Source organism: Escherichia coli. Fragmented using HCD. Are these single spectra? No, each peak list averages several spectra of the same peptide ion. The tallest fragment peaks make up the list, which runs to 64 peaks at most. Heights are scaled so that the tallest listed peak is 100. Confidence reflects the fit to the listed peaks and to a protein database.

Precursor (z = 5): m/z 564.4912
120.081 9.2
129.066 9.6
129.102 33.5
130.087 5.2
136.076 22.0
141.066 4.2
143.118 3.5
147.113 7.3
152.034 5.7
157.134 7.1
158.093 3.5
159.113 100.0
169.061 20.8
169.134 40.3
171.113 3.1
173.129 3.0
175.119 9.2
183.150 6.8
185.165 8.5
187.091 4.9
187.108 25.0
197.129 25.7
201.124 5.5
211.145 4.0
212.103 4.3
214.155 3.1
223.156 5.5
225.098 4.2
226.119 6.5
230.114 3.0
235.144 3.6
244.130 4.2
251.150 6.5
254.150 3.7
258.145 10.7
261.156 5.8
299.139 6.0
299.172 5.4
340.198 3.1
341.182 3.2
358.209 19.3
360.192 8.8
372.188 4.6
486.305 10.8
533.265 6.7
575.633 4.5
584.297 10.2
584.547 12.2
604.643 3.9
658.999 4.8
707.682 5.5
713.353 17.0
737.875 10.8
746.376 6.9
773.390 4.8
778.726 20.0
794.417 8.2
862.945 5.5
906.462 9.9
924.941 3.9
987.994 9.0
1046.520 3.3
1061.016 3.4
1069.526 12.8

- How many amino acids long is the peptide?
  The peptide has 25 residues.

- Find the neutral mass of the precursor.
  The neutral mass is 2817.420 Da, from (m/z − 1.00728) × 5.

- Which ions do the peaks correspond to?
  147.113 y1 +K, 261.156 y2 +N, 358.209 y3 +P, 486.305 y4 +K, 1046.520 y9, 737.875 y13++, 794.417 y14++ +L, 862.945 y15++ +H, 575.633 y15+++, 906.462 y16++ +S, 604.643 y16+++, 987.994 y17++ +Y, 658.999 y17+++, 1069.526 y18++ +Y, 713.353 y18+++, 746.376 y19+++ +V, 778.726 y20+++ +P, 187.108 b2 +SV, 244.130 b3 +G, 372.188 b4 +Q, 129.102 y1-H2O, 130.087 y1-NH3, 340.198 y3-H2O, 341.182 y3-NH3, 235.144 y4-NH3++, 1061.016 y18-NH3++, 226.119 b3-H2O, 159.113 a2, 169.134 internal-PV-CO, 183.150 internal-IP-CO, 197.129 internal-PV, 211.145 internal-IP, 212.103 internal-PN, 223.156 internal-HL-CO, 225.098 internal-SH, 251.150 internal-HL, 299.172 internal-GQI, 360.192 internal-PVY, 136.076 immonium Y

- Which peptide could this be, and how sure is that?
  SVGQIPVYYSHLNTGRPYNADKPNK
Assignment confidence: 99%
Runners-up: -

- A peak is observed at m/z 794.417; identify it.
  That's y14++ at m/z 794.417, in other words the last 14 residues (LNTGRPYNADKPNK), charge 2+.

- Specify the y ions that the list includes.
  y1, y2, y3, y4, y9, y13, y14, y15, y16, y17, y18, y19 and y20.

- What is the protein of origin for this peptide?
  Periplasmic beta-glucosidase (bglX, P33363), residues 602 to 626.

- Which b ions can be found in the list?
  b2, b3 and b4.